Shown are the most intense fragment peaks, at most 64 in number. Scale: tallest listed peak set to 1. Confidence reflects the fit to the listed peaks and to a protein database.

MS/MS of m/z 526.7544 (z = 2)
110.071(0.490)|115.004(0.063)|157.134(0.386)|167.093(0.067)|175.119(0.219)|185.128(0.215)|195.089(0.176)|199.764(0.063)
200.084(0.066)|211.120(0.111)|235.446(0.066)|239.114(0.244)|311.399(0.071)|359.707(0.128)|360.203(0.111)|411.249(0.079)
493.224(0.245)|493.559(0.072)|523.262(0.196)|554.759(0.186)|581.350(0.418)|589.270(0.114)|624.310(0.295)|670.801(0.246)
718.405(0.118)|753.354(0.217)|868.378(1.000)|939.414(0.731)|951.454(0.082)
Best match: IADETYGQR (high, 99%)
Modifications: none | Elemental formula: C44H69N13O17 | Calculated monoisotopic mass: 1051.4934 Da | Share of listed intensity explained: 52% | Cleavages seen: 7 of 8 | From protein: Transglutaminase (CPZ25_007980, A0A4P9C6Z5) | Location: 203-211 | Protein's organism: Eubacterium maltosivorans | Measured neutral mass: 1051.494 Da | Residues whose order the peaks leave open: G7-Q8
Interpreted peaks: 157.134 (a2) | 175.119 (y1) | 185.128 (b2) | 360.203 (y3) | 523.262 (y4) | 624.310 (y5) | 753.354 (y6) | 868.378 (y7) | 939.414 (y8)

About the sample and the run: The sample derives from Eubacterium maltosivorans. Experimental condition: material: cells; medium: basal medium with 2.5 g/L peptone and 2.5 g/L yeast extract; treatment: carnitine; dose: 20 mM; time: late exponential phase. Protease used: trypsin. Instrument and fragmentation method: Orbitrap Exploris 480, HCD.